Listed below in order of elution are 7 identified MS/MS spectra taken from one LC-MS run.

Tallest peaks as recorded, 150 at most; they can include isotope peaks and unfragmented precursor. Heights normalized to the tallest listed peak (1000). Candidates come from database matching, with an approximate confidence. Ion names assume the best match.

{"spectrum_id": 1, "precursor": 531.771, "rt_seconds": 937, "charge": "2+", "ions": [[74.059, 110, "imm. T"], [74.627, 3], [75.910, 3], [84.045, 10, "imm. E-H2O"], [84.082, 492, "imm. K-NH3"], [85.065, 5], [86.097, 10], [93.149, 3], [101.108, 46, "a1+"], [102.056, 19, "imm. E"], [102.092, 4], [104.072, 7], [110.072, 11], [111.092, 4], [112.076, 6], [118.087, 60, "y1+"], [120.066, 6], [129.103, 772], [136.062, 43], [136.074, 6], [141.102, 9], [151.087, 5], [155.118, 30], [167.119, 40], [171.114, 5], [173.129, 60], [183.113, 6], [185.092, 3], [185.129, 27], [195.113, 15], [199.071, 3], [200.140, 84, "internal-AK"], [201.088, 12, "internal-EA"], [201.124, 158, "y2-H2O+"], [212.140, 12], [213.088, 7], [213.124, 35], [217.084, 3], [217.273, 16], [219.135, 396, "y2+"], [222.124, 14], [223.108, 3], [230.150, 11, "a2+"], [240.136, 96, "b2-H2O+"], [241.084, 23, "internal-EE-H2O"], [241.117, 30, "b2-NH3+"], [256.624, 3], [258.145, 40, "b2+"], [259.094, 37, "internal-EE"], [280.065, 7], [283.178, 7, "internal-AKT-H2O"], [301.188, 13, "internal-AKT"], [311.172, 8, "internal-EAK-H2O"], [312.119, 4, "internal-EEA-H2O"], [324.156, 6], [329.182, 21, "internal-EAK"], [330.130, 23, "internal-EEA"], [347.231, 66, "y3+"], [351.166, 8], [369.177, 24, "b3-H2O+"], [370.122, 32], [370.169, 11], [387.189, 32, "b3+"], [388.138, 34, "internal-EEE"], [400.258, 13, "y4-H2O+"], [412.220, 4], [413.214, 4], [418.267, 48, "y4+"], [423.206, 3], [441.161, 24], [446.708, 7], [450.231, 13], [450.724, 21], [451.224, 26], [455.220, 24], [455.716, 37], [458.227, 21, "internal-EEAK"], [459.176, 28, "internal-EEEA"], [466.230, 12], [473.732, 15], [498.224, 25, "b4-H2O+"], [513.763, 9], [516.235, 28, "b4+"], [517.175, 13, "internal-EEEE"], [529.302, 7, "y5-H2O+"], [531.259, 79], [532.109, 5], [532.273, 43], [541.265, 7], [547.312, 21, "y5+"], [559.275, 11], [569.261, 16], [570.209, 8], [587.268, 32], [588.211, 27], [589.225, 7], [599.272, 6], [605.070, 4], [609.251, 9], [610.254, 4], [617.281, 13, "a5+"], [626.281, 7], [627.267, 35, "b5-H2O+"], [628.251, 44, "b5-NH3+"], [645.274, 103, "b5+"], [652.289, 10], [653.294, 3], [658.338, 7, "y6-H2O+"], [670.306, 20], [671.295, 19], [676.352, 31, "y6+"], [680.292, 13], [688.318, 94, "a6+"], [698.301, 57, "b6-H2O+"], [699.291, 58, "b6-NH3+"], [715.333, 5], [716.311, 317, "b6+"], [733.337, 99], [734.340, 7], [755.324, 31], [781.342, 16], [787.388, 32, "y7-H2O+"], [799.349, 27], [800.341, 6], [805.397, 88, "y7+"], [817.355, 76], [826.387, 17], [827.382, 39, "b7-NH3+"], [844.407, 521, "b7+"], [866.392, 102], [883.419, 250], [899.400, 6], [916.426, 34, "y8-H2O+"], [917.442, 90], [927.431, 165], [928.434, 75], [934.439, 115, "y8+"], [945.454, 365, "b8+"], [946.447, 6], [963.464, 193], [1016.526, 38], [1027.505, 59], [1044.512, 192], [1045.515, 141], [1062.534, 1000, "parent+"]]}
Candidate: KEEEEAKTV (0.99)
From protein: NudC domain-containing protein 3 (NUDCD3, Q8IVD9)

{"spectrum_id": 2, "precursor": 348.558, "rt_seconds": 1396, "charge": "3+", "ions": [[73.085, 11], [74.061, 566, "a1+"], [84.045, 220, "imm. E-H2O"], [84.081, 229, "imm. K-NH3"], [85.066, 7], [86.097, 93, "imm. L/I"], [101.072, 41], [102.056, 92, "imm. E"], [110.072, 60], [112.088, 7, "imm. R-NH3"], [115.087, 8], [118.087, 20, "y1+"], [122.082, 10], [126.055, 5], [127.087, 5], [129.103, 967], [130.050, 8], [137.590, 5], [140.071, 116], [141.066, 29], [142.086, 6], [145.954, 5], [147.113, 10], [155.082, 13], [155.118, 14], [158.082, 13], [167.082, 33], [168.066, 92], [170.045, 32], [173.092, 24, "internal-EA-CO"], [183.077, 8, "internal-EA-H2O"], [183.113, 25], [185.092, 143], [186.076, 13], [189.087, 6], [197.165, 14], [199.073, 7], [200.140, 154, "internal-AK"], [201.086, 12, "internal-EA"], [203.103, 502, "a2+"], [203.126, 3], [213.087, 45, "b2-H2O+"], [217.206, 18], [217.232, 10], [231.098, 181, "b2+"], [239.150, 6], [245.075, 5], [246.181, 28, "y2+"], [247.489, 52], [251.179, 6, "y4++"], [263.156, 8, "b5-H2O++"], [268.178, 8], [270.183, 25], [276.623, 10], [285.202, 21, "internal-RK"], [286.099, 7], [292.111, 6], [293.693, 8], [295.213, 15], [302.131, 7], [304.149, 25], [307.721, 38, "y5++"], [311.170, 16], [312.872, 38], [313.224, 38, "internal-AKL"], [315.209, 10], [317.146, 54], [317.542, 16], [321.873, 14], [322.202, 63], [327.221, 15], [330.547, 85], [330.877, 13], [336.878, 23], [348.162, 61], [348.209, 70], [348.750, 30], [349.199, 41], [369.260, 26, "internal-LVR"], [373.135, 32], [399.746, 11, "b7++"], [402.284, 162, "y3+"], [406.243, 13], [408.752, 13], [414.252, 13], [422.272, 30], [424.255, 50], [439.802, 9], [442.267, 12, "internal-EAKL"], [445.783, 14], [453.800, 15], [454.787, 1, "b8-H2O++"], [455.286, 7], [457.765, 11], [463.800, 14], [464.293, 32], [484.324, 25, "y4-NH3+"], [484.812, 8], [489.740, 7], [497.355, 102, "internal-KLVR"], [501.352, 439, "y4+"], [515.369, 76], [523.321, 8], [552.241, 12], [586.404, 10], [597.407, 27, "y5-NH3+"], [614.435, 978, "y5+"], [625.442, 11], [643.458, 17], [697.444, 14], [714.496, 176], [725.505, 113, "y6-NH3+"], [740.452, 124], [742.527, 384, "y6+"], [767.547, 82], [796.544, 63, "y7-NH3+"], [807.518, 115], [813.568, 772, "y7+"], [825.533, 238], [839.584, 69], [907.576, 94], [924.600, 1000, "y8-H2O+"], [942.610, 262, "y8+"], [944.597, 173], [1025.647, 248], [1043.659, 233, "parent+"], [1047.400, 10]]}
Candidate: TEAKLVRKV (0.99)
From protein: Complement component 1 Q subcomponent-binding protein, mitochondrial (C1QBP, Q07021)

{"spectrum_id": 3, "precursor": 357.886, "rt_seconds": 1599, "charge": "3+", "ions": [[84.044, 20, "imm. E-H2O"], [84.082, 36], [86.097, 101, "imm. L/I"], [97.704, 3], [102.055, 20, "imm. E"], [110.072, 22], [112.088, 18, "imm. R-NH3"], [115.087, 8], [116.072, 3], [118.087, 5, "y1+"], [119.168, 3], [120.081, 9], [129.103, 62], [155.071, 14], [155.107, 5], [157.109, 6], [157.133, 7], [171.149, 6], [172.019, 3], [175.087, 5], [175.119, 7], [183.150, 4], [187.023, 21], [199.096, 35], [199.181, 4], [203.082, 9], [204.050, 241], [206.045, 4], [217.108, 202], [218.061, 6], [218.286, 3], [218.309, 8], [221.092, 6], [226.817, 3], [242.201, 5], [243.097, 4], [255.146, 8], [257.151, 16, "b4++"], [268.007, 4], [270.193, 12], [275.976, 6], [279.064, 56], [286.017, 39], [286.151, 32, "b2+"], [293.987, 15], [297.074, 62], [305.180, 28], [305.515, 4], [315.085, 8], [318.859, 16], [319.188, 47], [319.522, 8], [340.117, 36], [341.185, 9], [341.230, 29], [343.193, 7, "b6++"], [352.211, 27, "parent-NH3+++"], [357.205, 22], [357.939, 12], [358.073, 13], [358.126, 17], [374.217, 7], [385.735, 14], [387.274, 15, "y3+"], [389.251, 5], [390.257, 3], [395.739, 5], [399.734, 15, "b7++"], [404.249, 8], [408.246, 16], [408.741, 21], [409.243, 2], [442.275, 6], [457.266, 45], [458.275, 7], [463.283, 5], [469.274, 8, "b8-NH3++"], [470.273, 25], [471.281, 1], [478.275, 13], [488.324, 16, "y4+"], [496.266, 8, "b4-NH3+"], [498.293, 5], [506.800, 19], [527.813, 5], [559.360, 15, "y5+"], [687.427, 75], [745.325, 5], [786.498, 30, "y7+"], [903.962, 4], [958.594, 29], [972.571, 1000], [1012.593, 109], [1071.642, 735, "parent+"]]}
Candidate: REARATLRV (0.90)
From protein: Leucine zipper putative tumor suppressor 2 (LZTS2, Q9BRK4)

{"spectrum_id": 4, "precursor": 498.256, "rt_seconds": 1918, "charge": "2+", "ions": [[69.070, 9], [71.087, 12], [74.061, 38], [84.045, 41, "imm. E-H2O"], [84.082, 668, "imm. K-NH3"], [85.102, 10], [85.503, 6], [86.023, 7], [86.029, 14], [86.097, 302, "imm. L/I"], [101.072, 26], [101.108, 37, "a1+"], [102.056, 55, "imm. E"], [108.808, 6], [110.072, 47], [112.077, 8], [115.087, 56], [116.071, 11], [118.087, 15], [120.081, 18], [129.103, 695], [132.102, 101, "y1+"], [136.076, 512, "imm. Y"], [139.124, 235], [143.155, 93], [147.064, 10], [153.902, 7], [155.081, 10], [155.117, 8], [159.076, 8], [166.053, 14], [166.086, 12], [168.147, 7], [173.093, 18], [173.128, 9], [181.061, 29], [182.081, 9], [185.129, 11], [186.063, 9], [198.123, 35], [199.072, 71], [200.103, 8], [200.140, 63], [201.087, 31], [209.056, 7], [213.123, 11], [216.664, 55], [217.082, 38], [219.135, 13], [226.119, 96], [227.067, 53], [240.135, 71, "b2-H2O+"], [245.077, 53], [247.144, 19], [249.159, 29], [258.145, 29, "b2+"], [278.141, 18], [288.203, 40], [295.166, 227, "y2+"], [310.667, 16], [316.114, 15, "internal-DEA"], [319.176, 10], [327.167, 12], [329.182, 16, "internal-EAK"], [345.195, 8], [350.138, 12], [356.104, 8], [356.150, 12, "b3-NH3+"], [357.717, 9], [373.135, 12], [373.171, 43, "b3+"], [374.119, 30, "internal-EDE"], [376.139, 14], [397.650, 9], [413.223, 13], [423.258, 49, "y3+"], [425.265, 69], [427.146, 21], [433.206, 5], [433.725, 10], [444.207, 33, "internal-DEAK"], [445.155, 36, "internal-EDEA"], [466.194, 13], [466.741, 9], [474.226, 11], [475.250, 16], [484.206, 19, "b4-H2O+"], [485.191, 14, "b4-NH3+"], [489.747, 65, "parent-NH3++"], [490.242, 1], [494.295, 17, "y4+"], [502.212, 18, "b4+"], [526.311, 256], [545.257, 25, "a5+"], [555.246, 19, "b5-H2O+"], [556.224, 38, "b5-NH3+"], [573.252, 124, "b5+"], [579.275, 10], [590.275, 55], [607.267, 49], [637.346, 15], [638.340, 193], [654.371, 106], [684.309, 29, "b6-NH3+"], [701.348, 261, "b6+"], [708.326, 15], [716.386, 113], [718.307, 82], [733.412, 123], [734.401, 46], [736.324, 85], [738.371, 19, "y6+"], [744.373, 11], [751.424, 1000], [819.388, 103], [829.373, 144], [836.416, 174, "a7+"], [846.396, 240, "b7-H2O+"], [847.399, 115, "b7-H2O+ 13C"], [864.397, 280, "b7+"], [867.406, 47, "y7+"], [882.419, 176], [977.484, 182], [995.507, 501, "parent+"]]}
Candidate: KEDEAKYI (0.98)
From protein: AP-3 complex subunit delta-1 (AP3D1, O14617)

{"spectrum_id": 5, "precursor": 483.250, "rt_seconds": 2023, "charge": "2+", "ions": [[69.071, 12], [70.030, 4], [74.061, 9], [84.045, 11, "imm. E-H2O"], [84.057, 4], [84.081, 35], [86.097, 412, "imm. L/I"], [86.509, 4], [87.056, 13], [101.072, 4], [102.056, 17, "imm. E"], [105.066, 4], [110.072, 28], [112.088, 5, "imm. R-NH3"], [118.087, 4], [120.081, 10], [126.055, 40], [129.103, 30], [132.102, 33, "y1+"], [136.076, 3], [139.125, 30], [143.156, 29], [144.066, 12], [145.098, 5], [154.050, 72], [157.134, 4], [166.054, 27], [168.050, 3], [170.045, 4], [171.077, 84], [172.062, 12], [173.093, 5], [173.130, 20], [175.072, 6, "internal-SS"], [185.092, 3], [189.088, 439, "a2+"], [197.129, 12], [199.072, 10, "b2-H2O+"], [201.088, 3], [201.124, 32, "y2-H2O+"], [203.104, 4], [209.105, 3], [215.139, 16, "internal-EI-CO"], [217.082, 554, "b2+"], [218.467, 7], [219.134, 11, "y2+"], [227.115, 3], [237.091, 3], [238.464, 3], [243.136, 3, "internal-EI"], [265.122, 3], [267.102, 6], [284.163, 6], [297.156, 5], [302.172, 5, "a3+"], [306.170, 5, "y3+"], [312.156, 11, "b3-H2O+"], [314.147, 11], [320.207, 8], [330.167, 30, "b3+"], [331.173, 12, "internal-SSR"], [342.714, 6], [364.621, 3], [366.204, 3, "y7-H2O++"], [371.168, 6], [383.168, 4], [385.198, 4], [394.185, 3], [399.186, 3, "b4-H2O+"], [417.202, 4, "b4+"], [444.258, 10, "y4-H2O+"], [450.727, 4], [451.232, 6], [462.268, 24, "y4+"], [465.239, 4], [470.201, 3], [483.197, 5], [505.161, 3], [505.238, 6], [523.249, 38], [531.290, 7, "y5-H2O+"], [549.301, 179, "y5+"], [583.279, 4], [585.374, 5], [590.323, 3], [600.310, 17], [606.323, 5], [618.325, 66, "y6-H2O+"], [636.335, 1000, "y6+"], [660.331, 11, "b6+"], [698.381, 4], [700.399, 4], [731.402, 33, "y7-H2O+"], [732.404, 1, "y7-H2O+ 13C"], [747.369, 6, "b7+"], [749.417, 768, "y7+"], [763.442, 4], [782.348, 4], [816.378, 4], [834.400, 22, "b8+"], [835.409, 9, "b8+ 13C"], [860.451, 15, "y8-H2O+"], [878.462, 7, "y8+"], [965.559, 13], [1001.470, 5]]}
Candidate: SEISSRSSI (0.99)

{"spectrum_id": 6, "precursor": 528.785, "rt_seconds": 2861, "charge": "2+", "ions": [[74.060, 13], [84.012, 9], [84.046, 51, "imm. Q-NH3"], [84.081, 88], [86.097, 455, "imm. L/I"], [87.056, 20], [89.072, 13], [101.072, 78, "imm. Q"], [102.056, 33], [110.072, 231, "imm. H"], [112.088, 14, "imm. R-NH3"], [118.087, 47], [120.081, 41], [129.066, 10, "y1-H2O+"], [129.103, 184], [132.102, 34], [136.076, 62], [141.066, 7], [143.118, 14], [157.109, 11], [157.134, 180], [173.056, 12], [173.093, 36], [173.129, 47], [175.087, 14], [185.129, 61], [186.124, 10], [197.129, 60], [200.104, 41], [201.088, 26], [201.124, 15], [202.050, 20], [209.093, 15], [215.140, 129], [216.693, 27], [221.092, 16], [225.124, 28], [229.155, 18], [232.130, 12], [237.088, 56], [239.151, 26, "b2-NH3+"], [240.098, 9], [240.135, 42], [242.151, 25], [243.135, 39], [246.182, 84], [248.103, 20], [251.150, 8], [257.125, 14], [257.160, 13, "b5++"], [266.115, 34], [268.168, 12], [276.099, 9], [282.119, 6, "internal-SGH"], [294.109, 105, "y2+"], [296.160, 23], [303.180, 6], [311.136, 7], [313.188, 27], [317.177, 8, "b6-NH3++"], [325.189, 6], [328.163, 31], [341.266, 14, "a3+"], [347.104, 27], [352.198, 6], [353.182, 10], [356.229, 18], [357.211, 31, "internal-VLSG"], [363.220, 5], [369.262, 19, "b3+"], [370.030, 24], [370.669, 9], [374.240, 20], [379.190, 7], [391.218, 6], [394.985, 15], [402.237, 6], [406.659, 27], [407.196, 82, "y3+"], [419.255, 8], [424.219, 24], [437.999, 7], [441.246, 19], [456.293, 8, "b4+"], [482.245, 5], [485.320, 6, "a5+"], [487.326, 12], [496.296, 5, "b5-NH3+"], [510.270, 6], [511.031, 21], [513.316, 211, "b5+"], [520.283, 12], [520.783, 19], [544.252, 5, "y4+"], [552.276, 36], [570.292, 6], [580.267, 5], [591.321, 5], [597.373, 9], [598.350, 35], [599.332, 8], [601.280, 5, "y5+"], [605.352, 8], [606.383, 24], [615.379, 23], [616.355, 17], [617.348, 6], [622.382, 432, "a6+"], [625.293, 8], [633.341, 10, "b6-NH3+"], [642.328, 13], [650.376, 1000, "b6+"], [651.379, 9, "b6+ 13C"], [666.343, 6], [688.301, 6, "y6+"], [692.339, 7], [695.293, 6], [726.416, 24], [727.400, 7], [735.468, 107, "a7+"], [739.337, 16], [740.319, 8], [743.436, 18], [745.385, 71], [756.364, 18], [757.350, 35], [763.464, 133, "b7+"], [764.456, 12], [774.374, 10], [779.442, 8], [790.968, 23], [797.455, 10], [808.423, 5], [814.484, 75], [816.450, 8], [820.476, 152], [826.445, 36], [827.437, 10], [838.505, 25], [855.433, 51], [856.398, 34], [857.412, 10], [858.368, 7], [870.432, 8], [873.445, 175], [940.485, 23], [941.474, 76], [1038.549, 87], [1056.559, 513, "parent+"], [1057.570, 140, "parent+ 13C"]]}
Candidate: RVLSGHLM(ox)Q (0.85); else something else (0.15)
From protein: Zinc finger CCCH domain-containing protein 14 (ZC3H14, Q6PJT7)

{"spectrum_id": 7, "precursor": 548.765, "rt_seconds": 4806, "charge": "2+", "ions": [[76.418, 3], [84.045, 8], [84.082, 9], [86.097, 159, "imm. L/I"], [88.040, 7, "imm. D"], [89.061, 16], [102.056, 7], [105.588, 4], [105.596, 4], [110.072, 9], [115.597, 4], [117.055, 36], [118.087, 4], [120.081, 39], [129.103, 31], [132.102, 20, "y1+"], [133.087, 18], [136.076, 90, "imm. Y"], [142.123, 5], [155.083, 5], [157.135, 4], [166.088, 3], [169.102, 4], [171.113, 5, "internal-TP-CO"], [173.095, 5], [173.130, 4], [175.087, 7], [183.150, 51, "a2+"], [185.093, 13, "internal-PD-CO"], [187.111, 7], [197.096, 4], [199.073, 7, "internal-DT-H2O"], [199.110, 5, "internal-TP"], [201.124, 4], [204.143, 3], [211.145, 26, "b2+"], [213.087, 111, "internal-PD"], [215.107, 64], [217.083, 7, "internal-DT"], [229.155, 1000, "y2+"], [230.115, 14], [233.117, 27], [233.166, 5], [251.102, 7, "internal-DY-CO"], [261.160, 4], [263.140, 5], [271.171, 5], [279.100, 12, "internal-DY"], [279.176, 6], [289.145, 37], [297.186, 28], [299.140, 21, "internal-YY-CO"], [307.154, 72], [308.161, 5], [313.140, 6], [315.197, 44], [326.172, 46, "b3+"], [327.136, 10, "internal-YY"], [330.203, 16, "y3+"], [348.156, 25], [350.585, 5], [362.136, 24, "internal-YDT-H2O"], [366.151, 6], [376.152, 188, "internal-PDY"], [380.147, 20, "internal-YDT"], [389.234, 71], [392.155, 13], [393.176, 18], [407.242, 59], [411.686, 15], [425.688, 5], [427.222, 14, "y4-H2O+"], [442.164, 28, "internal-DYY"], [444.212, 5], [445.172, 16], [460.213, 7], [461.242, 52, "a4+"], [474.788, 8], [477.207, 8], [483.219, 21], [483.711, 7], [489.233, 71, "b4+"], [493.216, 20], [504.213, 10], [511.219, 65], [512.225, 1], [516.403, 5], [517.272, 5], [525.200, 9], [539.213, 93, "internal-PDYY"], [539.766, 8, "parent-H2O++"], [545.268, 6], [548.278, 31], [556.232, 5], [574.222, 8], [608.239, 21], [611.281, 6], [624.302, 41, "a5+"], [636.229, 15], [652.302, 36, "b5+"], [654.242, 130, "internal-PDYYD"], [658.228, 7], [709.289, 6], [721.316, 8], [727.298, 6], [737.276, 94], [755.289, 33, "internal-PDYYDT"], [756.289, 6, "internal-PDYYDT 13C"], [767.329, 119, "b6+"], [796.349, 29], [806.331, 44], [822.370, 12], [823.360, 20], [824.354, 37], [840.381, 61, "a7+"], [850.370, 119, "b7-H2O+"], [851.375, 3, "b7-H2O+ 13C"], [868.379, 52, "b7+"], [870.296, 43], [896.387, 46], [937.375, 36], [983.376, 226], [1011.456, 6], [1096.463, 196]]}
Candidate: LPDYYDTPL (0.99)
From protein: PH domain leucine-rich repeat-containing protein phosphatase 1 (PHLPP1, O60346)

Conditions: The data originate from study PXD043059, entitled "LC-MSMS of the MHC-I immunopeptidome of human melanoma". Sample: Homo sapiens. The peptides under study were measured in the absence of a protease digestion step. Instrument of acquisition: orbitrap.